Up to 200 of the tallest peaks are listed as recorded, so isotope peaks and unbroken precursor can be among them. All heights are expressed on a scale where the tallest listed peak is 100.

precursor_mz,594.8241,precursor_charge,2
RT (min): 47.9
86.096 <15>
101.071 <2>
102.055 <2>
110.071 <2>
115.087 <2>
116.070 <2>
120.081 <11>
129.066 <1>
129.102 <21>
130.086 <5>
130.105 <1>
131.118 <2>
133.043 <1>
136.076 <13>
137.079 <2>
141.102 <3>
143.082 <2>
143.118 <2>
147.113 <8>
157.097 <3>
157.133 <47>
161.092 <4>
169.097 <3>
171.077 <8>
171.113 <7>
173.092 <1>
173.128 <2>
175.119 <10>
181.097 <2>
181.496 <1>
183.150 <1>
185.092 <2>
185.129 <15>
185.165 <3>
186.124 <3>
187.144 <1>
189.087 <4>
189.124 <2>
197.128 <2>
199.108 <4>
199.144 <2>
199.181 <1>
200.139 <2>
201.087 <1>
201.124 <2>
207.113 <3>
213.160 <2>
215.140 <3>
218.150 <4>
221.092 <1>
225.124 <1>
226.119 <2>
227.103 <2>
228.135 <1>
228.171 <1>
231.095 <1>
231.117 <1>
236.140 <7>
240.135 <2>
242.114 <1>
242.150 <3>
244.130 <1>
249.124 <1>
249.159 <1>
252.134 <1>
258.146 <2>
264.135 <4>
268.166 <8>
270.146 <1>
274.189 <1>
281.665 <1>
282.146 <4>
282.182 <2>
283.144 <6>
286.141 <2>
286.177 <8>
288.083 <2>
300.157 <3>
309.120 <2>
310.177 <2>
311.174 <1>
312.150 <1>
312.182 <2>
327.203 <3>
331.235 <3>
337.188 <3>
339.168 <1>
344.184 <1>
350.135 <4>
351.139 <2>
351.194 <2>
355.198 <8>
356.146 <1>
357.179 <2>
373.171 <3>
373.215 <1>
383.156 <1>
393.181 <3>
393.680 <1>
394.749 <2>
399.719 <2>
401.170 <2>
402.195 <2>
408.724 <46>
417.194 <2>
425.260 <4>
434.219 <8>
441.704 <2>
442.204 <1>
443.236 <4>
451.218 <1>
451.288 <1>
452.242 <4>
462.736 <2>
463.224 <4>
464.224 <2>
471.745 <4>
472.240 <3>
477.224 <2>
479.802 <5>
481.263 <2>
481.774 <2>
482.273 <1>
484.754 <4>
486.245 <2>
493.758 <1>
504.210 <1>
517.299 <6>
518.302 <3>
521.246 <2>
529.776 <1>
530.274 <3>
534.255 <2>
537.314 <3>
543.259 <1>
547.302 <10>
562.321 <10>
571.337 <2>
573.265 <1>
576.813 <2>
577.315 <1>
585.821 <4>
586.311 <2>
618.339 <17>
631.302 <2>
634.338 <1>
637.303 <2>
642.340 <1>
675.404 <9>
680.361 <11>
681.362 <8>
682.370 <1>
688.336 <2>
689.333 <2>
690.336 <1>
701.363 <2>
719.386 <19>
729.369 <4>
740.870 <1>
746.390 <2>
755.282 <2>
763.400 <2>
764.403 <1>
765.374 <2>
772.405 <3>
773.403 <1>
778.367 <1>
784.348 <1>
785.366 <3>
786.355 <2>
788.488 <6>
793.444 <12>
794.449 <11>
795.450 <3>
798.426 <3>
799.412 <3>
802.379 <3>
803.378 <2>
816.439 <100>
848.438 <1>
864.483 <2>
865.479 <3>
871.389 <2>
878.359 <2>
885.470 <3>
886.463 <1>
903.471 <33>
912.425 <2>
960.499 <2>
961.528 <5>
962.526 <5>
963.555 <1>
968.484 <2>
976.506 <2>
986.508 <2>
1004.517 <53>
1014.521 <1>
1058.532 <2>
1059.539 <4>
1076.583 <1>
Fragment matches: 175.119 (y1 +R), 274.189 (y2 +V), 434.219 (y3 +C[Carbamidomethyl]), 547.302 (y4 +I), 618.339 (y5 +A), 719.386 (y6 +T), 816.439 (y7 +P), 408.724 (y7(2+)), 903.471 (y8 +S), 452.242 (y8(2+)), 1004.517 (y9 +T), 185.129 (b2 +AI), 286.177 (b3 +T), 642.340 (b7), 1014.521 (b10 +IC[Carbamidomethyl]V), 417.194 (y3-17), 530.274 (y4-17), 351.194 (y6-18(2+)), 798.426 (y7-18), 799.412 (y7-17), 399.719 (y7-18(2+)), 443.236 (y8-18(2+)), 986.508 (y9-18), 493.758 (y9-18(2+)), 268.166 (b3-18), 355.198 (b4-18), 157.133 (a2), 585.821 (parent-18(2+)), 586.311 (parent-17(2+)), 157.097 (SP-28 internal), 161.092 (TS-28 internal), 171.077 (TS-18 internal), 171.113 (PT-28 internal), 173.092 (TA internal), 181.097 (PT-18 internal), 185.092 (SP internal), 187.144 (IT-28 internal), 189.087 (TS internal), 197.128 (IT-18 internal), 199.108 (PT internal), 215.140 (IT internal), 252.134 (PTA-18 internal), 270.146 (PTA internal), 286.141 (TSP internal), 357.179 (SPTA internal), 543.259 (PTAIC[Carbamidomethyl] internal), 86.096 (immonium L/I), 133.043 (immonium C(cam))
Leading candidate: AITSPTAIC[Carbamidomethyl]VR 99%
PTMs: carbamidomethylation on C9
Formula: C50H89N15O16S
Monoisotopic mass: 1187.6332 Da
Intensity explained: 53%
Bond coverage: 9 of 10
Protein match: Red chlorophyll catabolite reductase (KIW84_020171, A0A9D4Y5M4)
Neutral mass: 1187.634 Da

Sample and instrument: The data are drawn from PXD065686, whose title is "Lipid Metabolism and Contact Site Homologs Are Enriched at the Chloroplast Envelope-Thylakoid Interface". This sample is of Lathyrus oleraceus origin. The sample: material: chloroplast membrane fraction; extract: sucrose gradient membrane fraction, in-gel tryptic digest. enzyme=trypsin. Instrument of acquisition: Orbitrap Eclipse.